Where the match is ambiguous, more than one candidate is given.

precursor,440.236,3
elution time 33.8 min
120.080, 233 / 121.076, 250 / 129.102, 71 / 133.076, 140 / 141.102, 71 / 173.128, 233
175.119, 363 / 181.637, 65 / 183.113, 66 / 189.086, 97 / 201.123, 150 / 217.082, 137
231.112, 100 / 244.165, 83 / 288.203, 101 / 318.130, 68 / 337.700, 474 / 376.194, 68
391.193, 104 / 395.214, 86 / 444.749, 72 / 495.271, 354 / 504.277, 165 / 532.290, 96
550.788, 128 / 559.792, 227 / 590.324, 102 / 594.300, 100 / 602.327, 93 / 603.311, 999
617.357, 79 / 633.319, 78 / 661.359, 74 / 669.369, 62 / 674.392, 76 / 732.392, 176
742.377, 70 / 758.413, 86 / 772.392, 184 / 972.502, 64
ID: ISETVDTEIRR
Certainty: firm
Mods: none
Calculated monoisotopic mass: 1317.6888 Da
Intensity explained: 62%
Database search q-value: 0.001
Neutral mass: 1317.686 Da
Residues whose order the peaks leave open: T7-R10
Explained peaks: 173.128 [a2], 175.119 [y1], 183.113 [b2-H2O], 189.086 [int SE-CO], 201.123 [b2], 217.082 [int SE], 318.130 [int SET], 337.700 [y5++], 395.214 [y6++], 444.749 [y7++], 495.271 [y8++], 550.788 [y9-H2O++], 559.792 [y9++], 594.300 [y10-H2O++], 603.311 [y10++], 674.392 [y5], 772.392 [y6-NH3], 972.502 [y8-NH3]

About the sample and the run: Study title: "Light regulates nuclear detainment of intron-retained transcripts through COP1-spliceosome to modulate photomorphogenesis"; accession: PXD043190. In terms of species, the sample is from Arabidopsis thaliana. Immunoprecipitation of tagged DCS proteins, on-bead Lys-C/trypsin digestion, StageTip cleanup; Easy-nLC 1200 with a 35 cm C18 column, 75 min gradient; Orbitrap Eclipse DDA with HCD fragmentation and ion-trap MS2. Experimental condition: genotype: DCS3 overexpression (HA tag); treatment: immunoprecipitation bait DCS3 (HA tag). Digestion: trypsin. Fragmentation was done with HCD.